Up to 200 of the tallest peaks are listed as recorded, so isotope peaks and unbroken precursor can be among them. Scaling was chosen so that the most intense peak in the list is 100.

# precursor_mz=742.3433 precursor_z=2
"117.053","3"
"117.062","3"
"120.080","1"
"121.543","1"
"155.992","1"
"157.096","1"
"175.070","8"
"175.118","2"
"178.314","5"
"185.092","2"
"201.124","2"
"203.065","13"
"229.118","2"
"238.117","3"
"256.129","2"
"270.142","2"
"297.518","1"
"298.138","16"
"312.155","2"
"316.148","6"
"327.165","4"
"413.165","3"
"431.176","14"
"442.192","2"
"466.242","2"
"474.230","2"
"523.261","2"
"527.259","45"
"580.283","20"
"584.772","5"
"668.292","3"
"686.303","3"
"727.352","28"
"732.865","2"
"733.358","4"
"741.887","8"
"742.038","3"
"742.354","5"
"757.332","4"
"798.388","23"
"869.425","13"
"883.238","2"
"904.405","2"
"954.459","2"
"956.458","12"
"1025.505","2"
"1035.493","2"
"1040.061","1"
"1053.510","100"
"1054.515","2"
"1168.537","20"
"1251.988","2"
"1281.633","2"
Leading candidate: DSLDPSAAFGGGSFR, probability 0.99
Chemical formula: C64H94N18O23
Precursor error: -1.3 ppm
Share of listed intensity explained: 87%
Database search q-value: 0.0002
Order not fixed by the main ion series: D1-S2, G12-F14
Labelled peaks: 175.118 -> y(1) | 466.242 -> y(4) | 523.261 -> y(5) | 580.283 -> y(6) | 727.352 -> y(7) | 798.388 -> y(8) | 869.425 -> y(9) | 956.458 -> y(10) | 1053.510 -> y(11) | 527.259 -> y(11)(2+) | 1168.537 -> y(12) | 584.772 -> y(12)(2+) | 203.065 -> b(2) | 316.148 -> b(3) | 431.176 -> b(4) | 686.303 -> b(7) | 757.332 -> b(8) | 904.405 -> b(9) | 1035.493 -> y(11)-H2O | 298.138 -> b(3)-H2O | 413.165 -> b(4)-H2O | 668.292 -> b(7)-H2O | 175.070 -> a(2) | 157.096 -> PS-CO internal | 185.092 -> PS internal | 201.124 -> SL internal | 229.118 -> LD internal | 238.117 -> PSA-H2O internal | 256.129 -> PSA internal | 327.165 -> PSAA internal | 120.080 -> immonium F | 1054.515 -> y(11) M+1

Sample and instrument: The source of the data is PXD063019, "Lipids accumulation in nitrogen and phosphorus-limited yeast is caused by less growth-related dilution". Species in the dataset: Yarrowia lipolytica and Rhodotorula toruloides. Sample details: strain: IFO0880; material: cells; method: label-free data-dependent acquisition, Orbitrap Fusion Lumos. The protease used was trypsin. The spectra were recorded with HCD fragmentation.